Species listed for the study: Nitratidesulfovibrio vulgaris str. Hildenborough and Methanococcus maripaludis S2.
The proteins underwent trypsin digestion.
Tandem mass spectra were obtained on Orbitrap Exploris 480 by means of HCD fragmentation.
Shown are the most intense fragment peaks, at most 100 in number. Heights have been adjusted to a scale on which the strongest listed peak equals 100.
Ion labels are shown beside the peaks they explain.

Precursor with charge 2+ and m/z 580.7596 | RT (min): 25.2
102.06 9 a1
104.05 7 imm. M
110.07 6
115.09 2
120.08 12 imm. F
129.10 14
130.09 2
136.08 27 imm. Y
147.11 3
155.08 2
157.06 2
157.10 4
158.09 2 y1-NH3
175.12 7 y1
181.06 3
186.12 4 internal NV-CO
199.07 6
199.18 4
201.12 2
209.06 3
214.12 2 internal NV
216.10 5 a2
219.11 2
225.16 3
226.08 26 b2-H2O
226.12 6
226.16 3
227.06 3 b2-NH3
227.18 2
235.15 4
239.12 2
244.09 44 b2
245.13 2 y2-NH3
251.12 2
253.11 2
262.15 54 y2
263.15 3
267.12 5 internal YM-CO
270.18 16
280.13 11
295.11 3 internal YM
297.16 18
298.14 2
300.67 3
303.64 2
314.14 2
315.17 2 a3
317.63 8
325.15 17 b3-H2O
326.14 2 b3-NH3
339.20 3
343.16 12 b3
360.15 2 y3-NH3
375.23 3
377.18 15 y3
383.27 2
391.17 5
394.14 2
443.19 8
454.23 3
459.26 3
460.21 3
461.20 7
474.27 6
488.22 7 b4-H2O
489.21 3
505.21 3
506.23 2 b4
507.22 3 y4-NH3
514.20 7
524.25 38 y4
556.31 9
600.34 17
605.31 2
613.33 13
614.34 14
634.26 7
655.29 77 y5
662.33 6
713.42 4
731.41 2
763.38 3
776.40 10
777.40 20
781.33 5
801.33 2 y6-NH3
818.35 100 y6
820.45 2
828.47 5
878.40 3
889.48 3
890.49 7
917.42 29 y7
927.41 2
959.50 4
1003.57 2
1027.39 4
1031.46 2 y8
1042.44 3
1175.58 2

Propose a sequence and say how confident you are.
ENVYMFDSR
Estimated probability: 99%
Further peaks fit a co-eluting peptide: HTHEEFMDLPQIDK, 3+, precursor 580.61. Ions: y1 147.11, b2 239.12, y3 375.23, y5 600.34, b5 634.26, y6 713.42, b6 781.33, b8 1027.39